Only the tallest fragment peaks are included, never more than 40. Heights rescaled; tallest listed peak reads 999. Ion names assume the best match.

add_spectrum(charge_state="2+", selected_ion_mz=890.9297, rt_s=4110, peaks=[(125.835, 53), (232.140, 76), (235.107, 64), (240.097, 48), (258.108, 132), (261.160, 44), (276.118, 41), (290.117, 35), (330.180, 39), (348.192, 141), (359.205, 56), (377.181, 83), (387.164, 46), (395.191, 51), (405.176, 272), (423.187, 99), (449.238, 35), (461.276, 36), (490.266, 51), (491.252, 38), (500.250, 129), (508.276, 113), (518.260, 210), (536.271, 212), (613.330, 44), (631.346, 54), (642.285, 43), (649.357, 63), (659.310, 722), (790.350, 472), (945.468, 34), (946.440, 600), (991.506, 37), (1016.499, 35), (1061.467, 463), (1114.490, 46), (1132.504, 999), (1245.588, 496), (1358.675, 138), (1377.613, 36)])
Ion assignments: y2 (232.140) | int. SF (235.107) | b3-18 (258.108) | int. FL (261.160) | b3 (276.118) | int. SFL-18 (330.180) | int. SFL (348.192) | a4 (395.191) | b4-18 (405.176) | b4 (423.187) | int. TSFL (449.238) | int. SFLI (461.276) | a5 (508.276) | b5-18 (518.260) | b5 (536.271) | b6-18 (631.346) | y6-17 (642.285) | b6 (649.357) | y6 (659.310) | y7 (790.350) | y9 (946.440) | b10 (991.506) | y10 (1061.467) | y11-18 (1114.490) | y11 (1132.504) | y12 (1245.588) | y13 (1358.675)
Interpretation: STSFLIADGVMPSNEGR
Confidence: possible
Alternative assignments: STSFLLADGVMPSNEGR [possible]
Probably co-isolated: SAMLNDMASALAEDPSR, charge 2, m/z 889.91; its peaks: b3 (290.117) | y3 (359.205) | y9 (945.468) | y10 (1016.499)

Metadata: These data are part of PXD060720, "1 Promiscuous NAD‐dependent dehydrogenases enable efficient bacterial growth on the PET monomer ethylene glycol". The biological source of the sample is Paracoccus denitrificans SD1. The study asks which enzymes let Paracoccus denitrificans grow on the PET monomer ethylene glycol. Label-free whole-cell proteomics compared cells grown on ethylene glycol with cells grown on glyoxylate, and also profiled laboratory-evolved strains grown on ethylene glycol. Sample details: material: cells. The proteins were cleaved with trypsin. Mass spectrometer Orbitrap Exploris 480, fragmentation HCD.